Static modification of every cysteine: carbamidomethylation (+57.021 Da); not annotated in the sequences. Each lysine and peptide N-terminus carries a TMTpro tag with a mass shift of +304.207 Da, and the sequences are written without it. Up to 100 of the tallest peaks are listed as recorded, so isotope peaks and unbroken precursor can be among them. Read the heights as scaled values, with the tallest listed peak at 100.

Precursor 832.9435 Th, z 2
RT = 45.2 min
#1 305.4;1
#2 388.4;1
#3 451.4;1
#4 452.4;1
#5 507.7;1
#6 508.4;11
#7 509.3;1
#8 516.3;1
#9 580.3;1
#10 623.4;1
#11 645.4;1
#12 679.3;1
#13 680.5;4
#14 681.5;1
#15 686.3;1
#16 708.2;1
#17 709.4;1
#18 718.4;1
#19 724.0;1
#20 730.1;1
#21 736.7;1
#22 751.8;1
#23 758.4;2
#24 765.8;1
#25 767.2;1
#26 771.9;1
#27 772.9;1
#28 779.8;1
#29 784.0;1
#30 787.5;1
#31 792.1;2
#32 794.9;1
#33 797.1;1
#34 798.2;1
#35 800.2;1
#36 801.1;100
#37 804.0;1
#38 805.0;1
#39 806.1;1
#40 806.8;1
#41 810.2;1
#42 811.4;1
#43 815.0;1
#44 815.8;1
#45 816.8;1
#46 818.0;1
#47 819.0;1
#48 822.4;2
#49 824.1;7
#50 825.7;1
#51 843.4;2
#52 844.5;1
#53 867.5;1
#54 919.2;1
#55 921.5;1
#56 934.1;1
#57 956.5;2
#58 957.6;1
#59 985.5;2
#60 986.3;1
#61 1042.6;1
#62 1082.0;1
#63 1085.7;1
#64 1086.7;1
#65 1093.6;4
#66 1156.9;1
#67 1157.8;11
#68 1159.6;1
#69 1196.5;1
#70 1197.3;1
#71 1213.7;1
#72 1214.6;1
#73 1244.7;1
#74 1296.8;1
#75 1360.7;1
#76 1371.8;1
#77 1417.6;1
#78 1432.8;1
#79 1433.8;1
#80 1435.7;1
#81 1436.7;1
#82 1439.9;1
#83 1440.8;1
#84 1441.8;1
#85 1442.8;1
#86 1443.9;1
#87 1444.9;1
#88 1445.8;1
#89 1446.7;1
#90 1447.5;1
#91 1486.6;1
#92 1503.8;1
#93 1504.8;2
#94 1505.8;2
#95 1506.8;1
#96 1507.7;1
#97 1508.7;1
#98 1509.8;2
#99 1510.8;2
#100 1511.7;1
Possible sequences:
#1 M[Oxidation]QELYGDGK: almost certain, 99%
Chemical formula: C60[13C]14H119N13[15N]4O23S; Precursor mass error: -0.7 ppm; Explained intensity: 20%; Protein match: 17S U2 SnRNP complex component HTATSF1 (HTATSF1, O43719); Organism: Homo sapiens; Measured neutral mass: 1663.872 Da; Order taken from the database: M1-L4, G6-D7, G8-K9
Fragment assignments: 508.4 is y2, 509.3 is y2 isotope, 680.5 is y4, 681.5 is y4 isotope, 824.1 is prec-H2O²⁺, 843.4 is y5, 844.5 is y5 isotope, 985.5 is b5, 986.3 is b5 isotope, 1157.8 is b7

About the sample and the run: Sample from Homo sapiens. Sample conditions: material: cultured cells; health: pancreatic ductal adenocarcinoma (KRAS mutant); extract: total peptides (global proteome); multiplexed conditions: SCH772984 1 uM vs vehicle (DMSO), 1 h and 24 h; fraction: 15. Digest: trypsin. The instrument in this experiment was Orbitrap Fusion Lumos; ions were fragmented by CID. Fragment m/z values are accurate only to about 0.5.